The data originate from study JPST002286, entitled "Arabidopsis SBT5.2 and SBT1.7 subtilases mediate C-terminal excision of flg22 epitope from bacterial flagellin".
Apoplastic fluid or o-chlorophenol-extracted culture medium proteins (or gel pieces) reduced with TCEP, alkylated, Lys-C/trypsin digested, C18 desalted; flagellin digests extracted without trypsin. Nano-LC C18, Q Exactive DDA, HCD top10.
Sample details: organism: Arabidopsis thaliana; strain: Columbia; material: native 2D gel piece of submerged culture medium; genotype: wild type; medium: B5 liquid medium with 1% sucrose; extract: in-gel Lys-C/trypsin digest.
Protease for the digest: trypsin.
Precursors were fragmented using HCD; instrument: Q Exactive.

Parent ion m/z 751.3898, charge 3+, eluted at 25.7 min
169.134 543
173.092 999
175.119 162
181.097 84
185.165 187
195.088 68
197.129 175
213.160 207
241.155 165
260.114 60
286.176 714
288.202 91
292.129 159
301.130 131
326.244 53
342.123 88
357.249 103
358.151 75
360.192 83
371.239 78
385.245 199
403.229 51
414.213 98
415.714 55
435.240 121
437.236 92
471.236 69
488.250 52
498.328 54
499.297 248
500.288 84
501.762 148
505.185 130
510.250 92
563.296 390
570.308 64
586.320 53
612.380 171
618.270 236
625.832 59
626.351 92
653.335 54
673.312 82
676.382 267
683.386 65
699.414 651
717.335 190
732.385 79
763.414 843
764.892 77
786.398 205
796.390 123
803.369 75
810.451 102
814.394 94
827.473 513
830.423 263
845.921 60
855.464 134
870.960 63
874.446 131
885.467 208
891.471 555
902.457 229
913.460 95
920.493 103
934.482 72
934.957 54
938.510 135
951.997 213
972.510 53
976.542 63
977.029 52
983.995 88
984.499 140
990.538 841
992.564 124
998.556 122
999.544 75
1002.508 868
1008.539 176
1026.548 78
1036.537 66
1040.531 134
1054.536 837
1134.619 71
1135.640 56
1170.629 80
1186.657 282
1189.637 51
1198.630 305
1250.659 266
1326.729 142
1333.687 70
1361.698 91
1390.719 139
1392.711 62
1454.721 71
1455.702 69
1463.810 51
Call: TALVLYHGM(ox)PVYQSLQM(ox)LR, 99%
Calculated monoisotopic mass: 2251.1493 Da
Precursor mass error: -0.8 ppm
Intensity explained: 75%
Bonds covered: 15 of 18
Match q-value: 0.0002
Measured neutral mass: 2251.148 Da
Ion assignments: y1 +R 175.119; y2 +L 288.202; y3 +M(ox) 435.240; y4 +Q 563.296; y5 +L 676.382; y6 +S 763.414; y7 +Q 891.471; y8 +Y 1054.536; y10 +PV 1250.659; y10(2+) 625.832; y12 +GM(ox) 1454.721; y13(2+) +H 796.390; y16(2+) +VLY 983.995; y17(2+) +L 1040.531; b2 +TA 173.092; b3 +L 286.176; b4 +V 385.245; b5 +L 498.328; b9 1002.508; b9(2+) 501.762; b11 +PV 1198.630; b12 +Y 1361.698; y3-CH4SO 371.239; y4-CH4SO 499.297; y5-CH4SO 612.380; y6-CH4SO 699.414; y7-CH4SO 827.473; y7-NH3 874.446; y7-H2O(2+) 437.236; y8-CH4SO 990.538; y10-CH4SO 1186.657; y11-CH4SO 1333.687; y12-CH4SO 1390.719; y16-CH4SO(2+) 951.997; y17-CH4SO(2+) 1008.539; b9-CH4SO 938.510; b9-H2O 984.499; a4 357.249; a11 1170.629; int. PV-CO 169.134; int. LV-CO 185.165; int. HG 195.088; int. PV 197.129; int. LV 213.160; int. YQ 292.129; int. YH 301.130; int. LVL 326.244; int. HGM(ox) 342.123; int. YHG 358.151; int. PVY 360.192; int. LYH 414.213; int. LYHG 471.236; int. PVYQ 488.250; int. YHGM(ox) 505.185